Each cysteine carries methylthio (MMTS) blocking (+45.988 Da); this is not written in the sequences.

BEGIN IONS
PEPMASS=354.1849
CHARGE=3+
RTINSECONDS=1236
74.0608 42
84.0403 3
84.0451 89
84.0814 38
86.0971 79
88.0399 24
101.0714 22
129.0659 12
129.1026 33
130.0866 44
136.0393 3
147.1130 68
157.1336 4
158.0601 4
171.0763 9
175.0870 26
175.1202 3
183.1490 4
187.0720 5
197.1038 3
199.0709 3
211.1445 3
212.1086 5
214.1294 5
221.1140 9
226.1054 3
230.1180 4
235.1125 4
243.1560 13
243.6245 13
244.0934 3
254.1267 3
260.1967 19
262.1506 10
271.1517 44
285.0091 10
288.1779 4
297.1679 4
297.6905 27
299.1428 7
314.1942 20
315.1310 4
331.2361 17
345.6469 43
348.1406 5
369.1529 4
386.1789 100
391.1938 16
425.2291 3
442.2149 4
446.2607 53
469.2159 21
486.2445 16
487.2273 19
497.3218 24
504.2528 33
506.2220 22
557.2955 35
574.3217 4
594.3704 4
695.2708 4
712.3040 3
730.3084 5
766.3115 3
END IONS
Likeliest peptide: RGGDTQDAIK
Estimated probability: 0.99
Other contenders: none in contention
Modifications: none; Matched intensity: 69%; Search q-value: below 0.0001; Source protein: Protein PAL1 (PAL1, Q05518); Position in protein: 319-328; Measured neutral mass: 1059.533 Da; Order not shown by the fragments: R1-G2
Fragment assignments: y1²⁺ (74.06), Q-NH3 immonium (84.05), K-NH3 immonium (84.08), L/I immonium (86.10), D immonium (88.04), Q immonium (101.07), y1-H2O (129.10), y1-NH3 (130.09), y1 (147.11), DA internal (187.07), b2-NH3 (197.10), b2 (214.13), b5-H2O²⁺ (235.11), a3 (243.16), QD internal (244.09), b3-NH3 (254.13), y2 (260.20), b3 (271.15), b6-H2O²⁺ (299.14), QDA internal (315.13), y3 (331.24), b4-NH3 (369.15), b4 (386.18), y4 (446.26), b5-H2O (469.22), b5 (487.23), y5-NH3 (557.30), y5 (574.32), b7-H2O (712.30), b7 (730.31)

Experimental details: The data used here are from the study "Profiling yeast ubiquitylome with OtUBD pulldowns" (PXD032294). Species: Saccharomyces cerevisiae. Sample details: material: whole cell lysate, affinity pulldown eluate; medium: YPD; time: mid-exponential phase. Proteolysis: trypsin. The spectra were recorded on Q Exactive.